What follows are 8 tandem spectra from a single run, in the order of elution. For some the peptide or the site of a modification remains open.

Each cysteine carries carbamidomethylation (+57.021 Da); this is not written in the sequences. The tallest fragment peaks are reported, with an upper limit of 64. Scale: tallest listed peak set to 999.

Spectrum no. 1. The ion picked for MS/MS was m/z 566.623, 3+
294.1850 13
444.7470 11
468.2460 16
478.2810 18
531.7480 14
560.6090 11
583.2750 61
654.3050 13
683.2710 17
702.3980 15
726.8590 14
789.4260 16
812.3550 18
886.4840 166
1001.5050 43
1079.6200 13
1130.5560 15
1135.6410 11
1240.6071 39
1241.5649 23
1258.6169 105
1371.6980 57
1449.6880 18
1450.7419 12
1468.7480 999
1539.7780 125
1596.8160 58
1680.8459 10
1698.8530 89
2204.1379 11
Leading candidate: TGAPIQEDPSSHALFK, probability 99%
Mods: none
Cleavages seen: 11 of 15
Cleavage: one end was not made by the enzyme
Residues the ladder does not order: S11-L14, F15-K16
Matched peaks:
294.1850 13 y2
444.7470 11 ?
468.2460 16 int. PIQE
478.2810 18 ?
531.7480 14 ?
560.6090 11 ?
583.2750 61 int. PIQED
654.3050 13 ?
683.2710 17 ?
702.3980 15 y6
726.8590 14 ?
789.4260 16 y7
812.3550 18 ?
886.4840 166 y8
1001.5050 43 y9
1079.6200 13 ?
1130.5560 15 y10
1135.6410 11 ?
1240.6071 39 y11-H2O
1241.5649 23 ?
1258.6169 105 y11
1371.6980 57 y12
1449.6880 18 ?
1450.7419 12 y13-H2O
1468.7480 999 y13
1539.7780 125 y14
1596.8160 58 y15
1680.8459 10 ?
1698.8530 89 ?
2204.1379 11 ?

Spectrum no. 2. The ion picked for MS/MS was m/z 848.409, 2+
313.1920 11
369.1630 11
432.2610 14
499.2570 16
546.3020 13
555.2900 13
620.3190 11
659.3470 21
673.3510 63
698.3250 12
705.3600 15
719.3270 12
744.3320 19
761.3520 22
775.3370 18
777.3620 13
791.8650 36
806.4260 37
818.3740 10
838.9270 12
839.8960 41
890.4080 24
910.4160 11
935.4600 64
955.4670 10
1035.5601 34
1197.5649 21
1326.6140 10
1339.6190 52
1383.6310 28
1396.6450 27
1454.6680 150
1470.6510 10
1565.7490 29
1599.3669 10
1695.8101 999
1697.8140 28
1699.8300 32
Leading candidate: IQAGEM[+31.9898]VEFNNGNIK, probability 90%
Mods: dioxidation on M6
Cleavages seen: 8 of 14
Residues the ladder does not order: M6-V7, N10-K15
Matched peaks:
313.1920 11 b3
369.1630 11 ?
432.2610 14 ?
499.2570 16 b5
546.3020 13 ?
555.2900 13 ?
620.3190 11 ?
659.3470 21 y6
673.3510 63 ?
698.3250 12 ?
705.3600 15 ?
719.3270 12 y13-NH3++
744.3320 19 b7-NH3
761.3520 22 b7
775.3370 18 ?
777.3620 13 ?
791.8650 36 y14++
806.4260 37 y7
818.3740 10 ?
838.9270 12 ?
839.8960 41 p-NH3++
890.4080 24 b8
910.4160 11 ?
935.4600 64 y8
955.4670 10 ?
1035.5601 34 ?
1197.5649 21 y10
1326.6140 10 y11
1339.6190 52 ?
1383.6310 28 y12
1396.6450 27 ?
1454.6680 150 y13
1470.6510 10 ?
1565.7490 29 ?
1599.3669 10 ?
1695.8101 999 p
1697.8140 28 ?
1699.8300 32 ?

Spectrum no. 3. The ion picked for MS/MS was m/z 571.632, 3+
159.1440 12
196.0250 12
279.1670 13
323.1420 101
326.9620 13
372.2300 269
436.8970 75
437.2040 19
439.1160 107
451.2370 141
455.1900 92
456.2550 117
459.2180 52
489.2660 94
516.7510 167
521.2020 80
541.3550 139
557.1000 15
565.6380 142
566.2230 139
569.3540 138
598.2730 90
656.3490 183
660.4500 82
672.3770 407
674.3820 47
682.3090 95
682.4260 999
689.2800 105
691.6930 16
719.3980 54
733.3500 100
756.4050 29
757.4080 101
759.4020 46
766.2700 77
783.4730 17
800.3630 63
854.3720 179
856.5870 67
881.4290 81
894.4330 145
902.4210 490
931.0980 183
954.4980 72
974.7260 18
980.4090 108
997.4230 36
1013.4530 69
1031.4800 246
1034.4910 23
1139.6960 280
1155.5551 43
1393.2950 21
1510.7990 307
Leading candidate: RLEGLLEN[+0.9840]DNVSPQK, probability 70%; or RLEGLLENDN[+0.9840]VSPQK, probability 5%
The peaks do not settle the modification site.
Matched peaks for the leading candidate:
159.1440 12 ?
196.0250 12 ?
279.1670 13 ?
323.1420 101 ?
326.9620 13 ?
372.2300 269 y3
436.8970 75 ?
437.2040 19 ?
439.1160 107 ?
451.2370 141 ?
455.1900 92 ?
456.2550 117 b4
459.2180 52 ?
489.2660 94 ?
516.7510 167 ?
521.2020 80 ?
541.3550 139 ?
557.1000 15 ?
565.6380 142 p-H2O+++
566.2230 139 ?
569.3540 138 ?
598.2730 90 ?
656.3490 183 ?
660.4500 82 ?
672.3770 407 y6
674.3820 47 ?
682.3090 95 ?
682.4260 999 b6
689.2800 105 ?
691.6930 16 ?
719.3980 54 ?
733.3500 100 ?
756.4050 29 ?
757.4080 101 ?
759.4020 46 ?
766.2700 77 ?
783.4730 17 ?
800.3630 63 ?
854.3720 179 ?
856.5870 67 ?
881.4290 81 ?
894.4330 145 ?
902.4210 490 y8
931.0980 183 ?
954.4980 72 ?
974.7260 18 ?
980.4090 108 ?
997.4230 36 ?
1013.4530 69 y9-H2O
1031.4800 246 y9
1034.4910 23 ?
1139.6960 280 ?
1155.5551 43 b10
1393.2950 21 ?
1510.7990 307 ?

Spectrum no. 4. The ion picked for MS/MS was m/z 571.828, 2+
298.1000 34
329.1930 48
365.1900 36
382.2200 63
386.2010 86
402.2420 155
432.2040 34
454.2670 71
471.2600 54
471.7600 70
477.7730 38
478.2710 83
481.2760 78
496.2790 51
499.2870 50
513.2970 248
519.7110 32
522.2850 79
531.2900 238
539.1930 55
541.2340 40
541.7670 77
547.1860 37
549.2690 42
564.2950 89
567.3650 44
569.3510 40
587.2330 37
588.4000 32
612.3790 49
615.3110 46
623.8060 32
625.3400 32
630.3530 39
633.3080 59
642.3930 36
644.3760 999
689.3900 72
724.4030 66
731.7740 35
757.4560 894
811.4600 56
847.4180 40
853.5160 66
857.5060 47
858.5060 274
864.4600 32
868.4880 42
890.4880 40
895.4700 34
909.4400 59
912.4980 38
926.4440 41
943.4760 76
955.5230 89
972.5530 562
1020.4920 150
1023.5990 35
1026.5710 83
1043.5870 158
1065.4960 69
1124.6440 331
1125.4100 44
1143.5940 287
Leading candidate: VANTLLQ[+0.9840]QVR, probability 95%
Mods: deamidation on Q7
Cleavages seen: 7 of 9
Residues the ladder does not order: Q8-R10
Matched peaks:
298.1000 34 ?
329.1930 48 ?
365.1900 36 ?
382.2200 63 ?
386.2010 86 b4
402.2420 155 y3
432.2040 34 ?
454.2670 71 ?
471.2600 54 ?
471.7600 70 ?
477.7730 38 y8-H2O++
478.2710 83 y8-NH3++
481.2760 78 b5-H2O
496.2790 51 ?
499.2870 50 b5
513.2970 248 y9-H2O++
519.7110 32 ?
522.2850 79 ?
531.2900 238 y4
539.1930 55 ?
541.2340 40 ?
541.7670 77 ?
547.1860 37 ?
549.2690 42 ?
564.2950 89 ?
567.3650 44 ?
569.3510 40 ?
587.2330 37 ?
588.4000 32 ?
612.3790 49 b6
615.3110 46 ?
623.8060 32 ?
625.3400 32 ?
630.3530 39 ?
633.3080 59 ?
642.3930 36 ?
644.3760 999 y5
689.3900 72 ?
724.4030 66 ?
731.7740 35 ?
757.4560 894 y6
811.4600 56 ?
847.4180 40 ?
853.5160 66 ?
857.5060 47 ?
858.5060 274 y7
864.4600 32 ?
868.4880 42 ?
890.4880 40 ?
895.4700 34 ?
909.4400 59 ?
912.4980 38 ?
926.4440 41 ?
943.4760 76 ?
955.5230 89 y8-NH3
972.5530 562 y8
1020.4920 150 ?
1023.5990 35 ?
1026.5710 83 y9-NH3
1043.5870 158 y9
1065.4960 69 ?
1124.6440 331 ?
1125.4100 44 ?
1143.5940 287 ?

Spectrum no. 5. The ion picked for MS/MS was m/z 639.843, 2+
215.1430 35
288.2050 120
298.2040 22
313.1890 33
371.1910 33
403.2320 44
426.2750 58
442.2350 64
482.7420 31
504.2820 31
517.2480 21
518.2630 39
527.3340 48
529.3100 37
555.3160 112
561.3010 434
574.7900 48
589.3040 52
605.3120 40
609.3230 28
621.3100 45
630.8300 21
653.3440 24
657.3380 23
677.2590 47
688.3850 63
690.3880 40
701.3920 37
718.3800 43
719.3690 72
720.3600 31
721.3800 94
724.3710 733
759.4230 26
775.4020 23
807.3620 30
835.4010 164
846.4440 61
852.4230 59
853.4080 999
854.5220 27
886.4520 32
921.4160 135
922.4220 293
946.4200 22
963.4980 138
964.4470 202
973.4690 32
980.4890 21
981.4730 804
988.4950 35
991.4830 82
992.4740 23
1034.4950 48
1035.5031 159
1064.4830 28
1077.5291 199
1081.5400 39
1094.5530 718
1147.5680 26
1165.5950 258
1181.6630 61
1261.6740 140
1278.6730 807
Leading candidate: IALQQ[+0.9840]YGTDIR, probability 99%
Mods: deamidation on Q5
Cleavages seen: 9 of 10
Residues the ladder does not order: I10-R11
Matched peaks:
215.1430 35 ?
288.2050 120 y2
298.2040 22 ?
313.1890 33 int. ALQ
371.1910 33 ?
403.2320 44 y3
426.2750 58 b4
442.2350 64 int. ALQQ[+0.9840]
482.7420 31 ?
504.2820 31 y4
517.2480 21 ?
518.2630 39 ?
527.3340 48 ?
529.3100 37 ?
555.3160 112 b5
561.3010 434 y5
574.7900 48 y10-NH3++
589.3040 52 ?
605.3120 40 ?
609.3230 28 ?
621.3100 45 ?
630.8300 21 p-H2O++
653.3440 24 ?
657.3380 23 ?
677.2590 47 ?
688.3850 63 ?
690.3880 40 a6
701.3920 37 ?
718.3800 43 b6
719.3690 72 ?
720.3600 31 ?
721.3800 94 ?
724.3710 733 y6
759.4230 26 ?
775.4020 23 b7
807.3620 30 ?
835.4010 164 y7-H2O
846.4440 61 ?
852.4230 59 ?
853.4080 999 y7
854.5220 27 ?
886.4520 32 ?
921.4160 135 ?
922.4220 293 ?
946.4200 22 ?
963.4980 138 ?
964.4470 202 y8-NH3
973.4690 32 b9-H2O
980.4890 21 ?
981.4730 804 y8
988.4950 35 ?
991.4830 82 b9
992.4740 23 ?
1034.4950 48 ?
1035.5031 159 ?
1064.4830 28 ?
1077.5291 199 y9-NH3
1081.5400 39 ?
1094.5530 718 y9
1147.5680 26 y10-H2O
1165.5950 258 y10
1181.6630 61 ?
1261.6740 140 ?
1278.6730 807 p

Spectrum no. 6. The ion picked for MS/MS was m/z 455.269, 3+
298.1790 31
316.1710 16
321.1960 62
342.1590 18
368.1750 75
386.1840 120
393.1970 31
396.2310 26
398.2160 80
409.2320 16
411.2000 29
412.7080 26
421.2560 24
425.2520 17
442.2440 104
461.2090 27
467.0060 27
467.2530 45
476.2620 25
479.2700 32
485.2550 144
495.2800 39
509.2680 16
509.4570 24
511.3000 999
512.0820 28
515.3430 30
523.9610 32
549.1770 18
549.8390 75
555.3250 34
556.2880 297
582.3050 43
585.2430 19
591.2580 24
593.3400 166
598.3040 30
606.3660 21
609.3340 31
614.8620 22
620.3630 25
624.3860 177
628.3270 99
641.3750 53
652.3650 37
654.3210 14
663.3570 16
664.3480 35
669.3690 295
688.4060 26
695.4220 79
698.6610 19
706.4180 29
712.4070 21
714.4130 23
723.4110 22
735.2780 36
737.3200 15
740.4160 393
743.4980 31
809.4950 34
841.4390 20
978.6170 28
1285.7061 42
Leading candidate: FTHVALALPT[-18.0106]VGR, probability 80%
Matched peaks:
298.1790 31 ?
316.1710 16 ?
321.1960 62 ?
342.1590 18 ?
368.1750 75 b3-H2O
386.1840 120 b3
393.1970 31 ?
396.2310 26 y4-H2O
398.2160 80 ?
409.2320 16 ?
411.2000 29 ?
412.7080 26 ?
421.2560 24 int. HVAL
425.2520 17 ?
442.2440 104 ?
461.2090 27 ?
467.0060 27 ?
467.2530 45 ?
476.2620 25 ?
479.2700 32 ?
485.2550 144 b4
495.2800 39 ?
509.2680 16 ?
509.4570 24 ?
511.3000 999 y5
512.0820 28 ?
515.3430 30 ?
523.9610 32 ?
549.1770 18 ?
549.8390 75 ?
555.3250 34 ?
556.2880 297 b5
582.3050 43 ?
585.2430 19 ?
591.2580 24 ?
593.3400 166 ?
598.3040 30 ?
606.3660 21 y6-H2O
609.3340 31 ?
614.8620 22 ?
620.3630 25 ?
624.3860 177 y6
628.3270 99 ?
641.3750 53 a6
652.3650 37 ?
654.3210 14 ?
663.3570 16 ?
664.3480 35 ?
669.3690 295 b6
688.4060 26 ?
695.4220 79 y7
698.6610 19 ?
706.4180 29 ?
712.4070 21 ?
714.4130 23 ?
723.4110 22 ?
735.2780 36 ?
737.3200 15 ?
740.4160 393 b7
743.4980 31 ?
809.4950 34 ?
841.4390 20 ?
978.6170 28 y10
1285.7061 42 ?

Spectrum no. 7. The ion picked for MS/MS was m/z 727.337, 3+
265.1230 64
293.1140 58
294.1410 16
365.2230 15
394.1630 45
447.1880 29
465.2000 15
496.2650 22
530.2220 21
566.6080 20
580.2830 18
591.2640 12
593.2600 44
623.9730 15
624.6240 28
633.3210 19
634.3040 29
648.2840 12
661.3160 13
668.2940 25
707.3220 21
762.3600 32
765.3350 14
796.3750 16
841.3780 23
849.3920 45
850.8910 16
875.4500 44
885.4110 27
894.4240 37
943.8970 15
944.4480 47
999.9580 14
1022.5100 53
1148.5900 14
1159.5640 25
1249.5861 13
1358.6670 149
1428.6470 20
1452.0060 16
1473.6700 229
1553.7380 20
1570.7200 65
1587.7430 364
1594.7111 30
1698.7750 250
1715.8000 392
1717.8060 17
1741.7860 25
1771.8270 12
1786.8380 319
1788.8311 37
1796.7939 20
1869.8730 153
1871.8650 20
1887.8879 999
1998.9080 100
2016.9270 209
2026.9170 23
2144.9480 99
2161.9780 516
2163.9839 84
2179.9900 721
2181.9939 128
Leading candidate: YETAQNN[+0.9840]GAAHFLEHMAFK, probability 90%; or YETAQN[+0.9840]NGAAHFLEHMAFK, probability 5%
The peaks do not settle the modification site.
Mods: deamidation on N7
Cleavages seen: 14 of 18
Residues the ladder does not order: N6-N7, G8-A10, F18-K19
Matched peaks for the leading candidate:
265.1230 64 a2
293.1140 58 b2
294.1410 16 ?
365.2230 15 y3
394.1630 45 b3
447.1880 29 b4-H2O
465.2000 15 b4
496.2650 22 y4
530.2220 21 ?
566.6080 20 ?
580.2830 18 y9++
591.2640 12 ?
593.2600 44 b5
623.9730 15 ?
624.6240 28 ?
633.3210 19 y5
634.3040 29 ?
648.2840 12 ?
661.3160 13 ?
668.2940 25 ?
707.3220 21 ?
762.3600 32 y6
765.3350 14 b14-H2O++
796.3750 16 ?
841.3780 23 ?
849.3920 45 y15-H2O++
850.8910 16 ?
875.4500 44 y7
885.4110 27 y16-NH3++
894.4240 37 ?
943.8970 15 b17++
944.4480 47 y17++
999.9580 14 y18-H2O++
1022.5100 53 y8
1148.5900 14 ?
1159.5640 25 y9
1249.5861 13 ?
1358.6670 149 y12
1428.6470 20 ?
1452.0060 16 ?
1473.6700 229 ?
1553.7380 20 ?
1570.7200 65 y14-NH3
1587.7430 364 y14
1594.7111 30 ?
1698.7750 250 y15-NH3
1715.8000 392 y15
1717.8060 17 ?
1741.7860 25 ?
1771.8270 12 ?
1786.8380 319 y16
1788.8311 37 ?
1796.7939 20 ?
1869.8730 153 y17-H2O
1871.8650 20 ?
1887.8879 999 y17
1998.9080 100 y18-H2O
2016.9270 209 y18
2026.9170 23 ?
2144.9480 99 ?
2161.9780 516 ?
2163.9839 84 ?
2179.9900 721 p
2181.9939 128 ?

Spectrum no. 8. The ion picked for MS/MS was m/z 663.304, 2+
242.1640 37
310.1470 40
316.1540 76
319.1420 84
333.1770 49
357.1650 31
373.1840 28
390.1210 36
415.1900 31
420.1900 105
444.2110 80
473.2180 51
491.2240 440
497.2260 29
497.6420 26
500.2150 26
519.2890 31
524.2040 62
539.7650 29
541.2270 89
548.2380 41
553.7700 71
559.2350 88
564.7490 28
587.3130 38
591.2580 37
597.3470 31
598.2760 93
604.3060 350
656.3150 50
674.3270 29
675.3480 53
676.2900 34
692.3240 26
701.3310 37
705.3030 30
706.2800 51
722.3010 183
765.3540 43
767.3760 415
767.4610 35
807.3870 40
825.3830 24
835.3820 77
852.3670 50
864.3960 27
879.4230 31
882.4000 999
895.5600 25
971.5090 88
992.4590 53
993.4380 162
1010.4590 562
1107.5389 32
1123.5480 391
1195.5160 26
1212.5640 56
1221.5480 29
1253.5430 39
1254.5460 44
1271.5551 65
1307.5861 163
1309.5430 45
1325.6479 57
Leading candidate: SDLQDYIATHY, probability 99%
Mods: none
Cleavages seen: 8 of 10
Cleavage: one end was not made by the enzyme
Residues the ladder does not order: S1-D2, H10-Y11
Matched peaks:
242.1640 37 ?
310.1470 40 ?
316.1540 76 b3
319.1420 84 y2
333.1770 49 ?
357.1650 31 ?
373.1840 28 ?
390.1210 36 ?
415.1900 31 ?
420.1900 105 y3
444.2110 80 b4
473.2180 51 y4-H2O
491.2240 440 y4
497.2260 29 y8-NH3++
497.6420 26 ?
500.2150 26 ?
519.2890 31 ?
524.2040 62 ?
539.7650 29 ?
541.2270 89 b5-H2O
548.2380 41 ?
553.7700 71 y9-NH3++
559.2350 88 b5
564.7490 28 ?
587.3130 38 ?
591.2580 37 ?
597.3470 31 ?
598.2760 93 ?
604.3060 350 y5
656.3150 50 ?
674.3270 29 ?
675.3480 53 ?
676.2900 34 ?
692.3240 26 ?
701.3310 37 ?
705.3030 30 ?
706.2800 51 ?
722.3010 183 b6
765.3540 43 ?
767.3760 415 y6
767.4610 35 ?
807.3870 40 a7
825.3830 24 ?
835.3820 77 b7
852.3670 50 ?
864.3960 27 y7-H2O
879.4230 31 ?
882.4000 999 y7
895.5600 25 ?
971.5090 88 ?
992.4590 53 y8-H2O
993.4380 162 y8-NH3
1010.4590 562 y8
1107.5389 32 ?
1123.5480 391 y9
1195.5160 26 ?
1212.5640 56 ?
1221.5480 29 y10-NH3
1253.5430 39 ?
1254.5460 44 ?
1271.5551 65 ?
1307.5861 163 ?
1309.5430 45 ?
1325.6479 57 ?

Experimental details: Sample: Phytophthora nicotianae. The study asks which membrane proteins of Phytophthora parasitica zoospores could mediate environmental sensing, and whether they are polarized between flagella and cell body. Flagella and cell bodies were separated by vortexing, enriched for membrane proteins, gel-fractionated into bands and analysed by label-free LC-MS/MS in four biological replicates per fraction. Sample conditions: material: zoospore flagella membrane fraction; time: zoospore stage; medium: V8 liquid medium, then 2% water agar for 7 days, zoospores released in water; extract: membrane-enriched (Mem-PER), SDS-PAGE gel band in-gel tryptic digest. Digestion protease: trypsin. Instrument used: timsTOF Pro.